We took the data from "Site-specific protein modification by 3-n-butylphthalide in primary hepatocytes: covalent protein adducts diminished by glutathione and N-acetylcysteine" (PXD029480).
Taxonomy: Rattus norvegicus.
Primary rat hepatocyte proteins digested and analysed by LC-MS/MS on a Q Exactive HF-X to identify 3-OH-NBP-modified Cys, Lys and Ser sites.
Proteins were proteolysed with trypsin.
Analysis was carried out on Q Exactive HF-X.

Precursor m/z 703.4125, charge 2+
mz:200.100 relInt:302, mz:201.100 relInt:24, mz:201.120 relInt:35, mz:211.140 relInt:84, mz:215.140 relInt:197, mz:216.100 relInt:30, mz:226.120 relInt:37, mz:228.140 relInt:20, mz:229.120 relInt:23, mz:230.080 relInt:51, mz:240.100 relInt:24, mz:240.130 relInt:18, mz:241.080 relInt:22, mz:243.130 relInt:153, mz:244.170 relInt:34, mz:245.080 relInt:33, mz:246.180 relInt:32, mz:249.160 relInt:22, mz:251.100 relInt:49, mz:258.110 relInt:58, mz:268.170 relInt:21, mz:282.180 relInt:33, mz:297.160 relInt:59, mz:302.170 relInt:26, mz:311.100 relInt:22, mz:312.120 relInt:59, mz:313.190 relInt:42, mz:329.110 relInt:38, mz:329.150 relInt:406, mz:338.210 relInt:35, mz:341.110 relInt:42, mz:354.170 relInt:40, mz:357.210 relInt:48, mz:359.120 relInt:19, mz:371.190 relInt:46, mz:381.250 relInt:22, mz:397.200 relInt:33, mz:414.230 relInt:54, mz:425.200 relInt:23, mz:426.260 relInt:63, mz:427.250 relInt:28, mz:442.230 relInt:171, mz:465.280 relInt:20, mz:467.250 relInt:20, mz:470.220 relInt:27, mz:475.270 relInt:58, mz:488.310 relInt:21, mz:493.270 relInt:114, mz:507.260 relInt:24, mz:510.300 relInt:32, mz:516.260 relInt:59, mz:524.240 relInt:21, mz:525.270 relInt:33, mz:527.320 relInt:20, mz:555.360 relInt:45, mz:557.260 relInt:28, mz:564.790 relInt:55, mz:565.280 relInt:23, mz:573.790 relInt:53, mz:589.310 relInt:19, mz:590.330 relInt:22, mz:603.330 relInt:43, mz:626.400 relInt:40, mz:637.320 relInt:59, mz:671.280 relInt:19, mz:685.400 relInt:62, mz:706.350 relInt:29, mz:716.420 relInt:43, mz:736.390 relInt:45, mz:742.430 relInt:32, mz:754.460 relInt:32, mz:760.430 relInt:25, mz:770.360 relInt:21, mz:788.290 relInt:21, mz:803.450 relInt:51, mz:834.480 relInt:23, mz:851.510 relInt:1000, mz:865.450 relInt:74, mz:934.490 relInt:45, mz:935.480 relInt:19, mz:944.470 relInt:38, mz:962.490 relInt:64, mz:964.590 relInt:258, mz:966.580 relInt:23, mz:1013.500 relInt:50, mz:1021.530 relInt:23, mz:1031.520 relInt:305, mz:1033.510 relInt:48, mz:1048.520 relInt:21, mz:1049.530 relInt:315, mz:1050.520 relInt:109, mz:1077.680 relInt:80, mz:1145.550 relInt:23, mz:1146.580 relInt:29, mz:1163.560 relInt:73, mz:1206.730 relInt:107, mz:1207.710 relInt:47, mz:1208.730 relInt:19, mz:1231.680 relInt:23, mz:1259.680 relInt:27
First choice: AQEILPQAPIAVR
Confidence in the match: 99%
Other possibilities: none
Modifications: none; Chemical formula: C63H108N18O18; Calculated mass: 1404.8089 Da; Matched intensity: 41%; Bonds covered: 7 of 12; From protein: Enoyl Coenzyme A hydratase domain containing 2 (Predicted), isoform CRA_a (Echdc2, A6JYU2); Taxon: Rattus norvegicus; Neutral mass: 1404.810 Da; Peptide ends: one end was not made by the enzyme; Order taken from the database: A1-Q2, P9-R13
Interpreted peaks: 851.510 [y8] | 329.150 [b3] | 200.100 [b2] | 964.590 [y9] | 442.230 [b4] | 1206.730 [y11] | 1077.680 [y10] | 426.260 [y8^2] | 312.120 [b3-NH3] | 371.190 [internal-QEI] | 555.360 [y5] | 626.400 [y6] | 282.180 [internal-API] | 754.460 [y7] | 834.480 [y8-NH3] | 425.200 [b4-NH3] | 381.250 [internal-PIAV]